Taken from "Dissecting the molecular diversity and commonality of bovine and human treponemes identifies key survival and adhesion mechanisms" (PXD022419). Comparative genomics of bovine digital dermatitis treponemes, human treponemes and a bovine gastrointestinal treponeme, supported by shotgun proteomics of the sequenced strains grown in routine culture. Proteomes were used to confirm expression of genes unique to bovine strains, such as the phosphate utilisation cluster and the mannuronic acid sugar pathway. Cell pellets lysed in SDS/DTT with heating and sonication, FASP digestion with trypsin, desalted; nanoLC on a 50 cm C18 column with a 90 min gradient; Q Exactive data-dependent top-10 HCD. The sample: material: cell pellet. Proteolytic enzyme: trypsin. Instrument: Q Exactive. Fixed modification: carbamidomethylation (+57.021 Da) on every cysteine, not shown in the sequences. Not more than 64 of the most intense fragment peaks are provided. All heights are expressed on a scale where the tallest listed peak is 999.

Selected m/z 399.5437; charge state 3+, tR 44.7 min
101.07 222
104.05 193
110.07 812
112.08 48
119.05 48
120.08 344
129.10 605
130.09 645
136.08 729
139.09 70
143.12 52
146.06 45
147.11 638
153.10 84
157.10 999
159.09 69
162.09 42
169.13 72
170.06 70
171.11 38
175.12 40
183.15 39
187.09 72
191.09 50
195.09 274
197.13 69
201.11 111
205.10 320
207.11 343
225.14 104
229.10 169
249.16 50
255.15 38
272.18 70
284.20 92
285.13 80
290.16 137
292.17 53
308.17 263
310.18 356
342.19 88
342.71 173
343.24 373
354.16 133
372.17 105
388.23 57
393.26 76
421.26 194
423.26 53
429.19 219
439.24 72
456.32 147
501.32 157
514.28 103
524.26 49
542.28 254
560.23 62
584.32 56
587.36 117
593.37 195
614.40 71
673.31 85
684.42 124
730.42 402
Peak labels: 147.11: y1, 310.18: y2, 423.26: y3, 593.37: y5, 730.42: y6, 129.10: y1-H2O, 130.09: y1-NH3, 292.17: y2-H2O, 205.10: a2, 284.20: int(GLI), 308.17: int(HGL), 354.16: int(SFH-H2O), 372.17: int(SFH), 421.26: int(HGLI), 429.19: int(SFHG), 104.05: imm M, 110.07: imm H, 120.08: imm F, 136.08: imm Y
Sequences that fit:
1. TMSFHGLIYK (prob. 0.99)
PTMs: none | Chemical formula: C56H85N13O14S | Calculated monoisotopic mass: 1195.6060 Da | Matched intensity: 53% | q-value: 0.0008
Another precursor seems to contribute: IPMLPVK [z=2] - 343.24: y3, 456.32: y4, 587.36: y5, 684.42: y6